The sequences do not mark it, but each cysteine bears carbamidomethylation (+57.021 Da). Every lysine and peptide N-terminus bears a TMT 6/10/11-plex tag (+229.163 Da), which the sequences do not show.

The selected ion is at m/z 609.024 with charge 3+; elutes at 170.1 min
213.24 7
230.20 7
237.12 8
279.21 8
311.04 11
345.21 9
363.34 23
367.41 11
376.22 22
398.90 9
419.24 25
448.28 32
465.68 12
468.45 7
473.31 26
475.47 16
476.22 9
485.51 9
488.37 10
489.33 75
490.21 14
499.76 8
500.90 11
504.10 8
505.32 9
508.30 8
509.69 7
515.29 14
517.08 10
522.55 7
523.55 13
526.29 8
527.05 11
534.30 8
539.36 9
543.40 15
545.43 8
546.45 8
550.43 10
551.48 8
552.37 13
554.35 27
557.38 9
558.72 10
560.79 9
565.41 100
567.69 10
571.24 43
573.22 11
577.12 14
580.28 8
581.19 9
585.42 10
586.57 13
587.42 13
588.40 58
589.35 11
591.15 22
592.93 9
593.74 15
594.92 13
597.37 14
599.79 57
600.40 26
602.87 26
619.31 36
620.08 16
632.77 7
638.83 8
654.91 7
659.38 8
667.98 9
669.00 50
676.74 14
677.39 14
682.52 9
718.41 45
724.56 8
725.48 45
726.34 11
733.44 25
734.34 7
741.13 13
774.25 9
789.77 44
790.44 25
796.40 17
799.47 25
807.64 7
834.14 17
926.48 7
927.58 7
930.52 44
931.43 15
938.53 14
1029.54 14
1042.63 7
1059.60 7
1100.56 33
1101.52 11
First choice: DYPLPDVAHVKL
Confidence: 0.99
Modified residues: only the fixed ones
Chemical formula: C80[13C]8H139N17[15N]2O22
Intensity explained: 42%
Backbone bonds with an ion: 9 of 11
Protein: Cytochrome c oxidase subunit 4 isoform 1, mitochondrial (Cox4i1, P10888)
Protein positions: 43-54
Protein's organism: Rattus norvegicus
Measured neutral mass: 1824.050 Da
Residues whose order the peaks leave open: P3-L4, P5-D6
Ions assigned:
y2+ 489.33
y3+ 588.40
y4+ 725.48
y4++ 363.34
y5+ 796.40
y5++ 398.90
y6++ 448.28
y8++ 554.35
y10++ 659.38
y11++ 741.13
b1+ 345.21
b2+ 508.30
b4+ 718.41
b6+ 930.52
b6++ 465.68
b7+ 1029.54
b7++ 515.29
b8+ 1100.56
b9++ 619.31
b10++ 669.00
b11+++ 565.41
y8-H2O++ 545.43
y3+ M+1 589.35
y4+ M+1 726.34
b6+ M+1 931.43
b8+ M+1 1101.52

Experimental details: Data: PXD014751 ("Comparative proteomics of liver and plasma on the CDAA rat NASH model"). Sample species: Rattus norvegicus. Sample details: strain: Han Wistar (RjHan:WI); time: 12 weeks on diet; diet: CDAA and CSAA animals mixed in one TMT plex. The peptides come from proteins digested with trypsin. Tandem mass spectra were obtained on Orbitrap Fusion Lumos by means of CID fragmentation. Expect fragment mass errors of up to 0.5 m/z.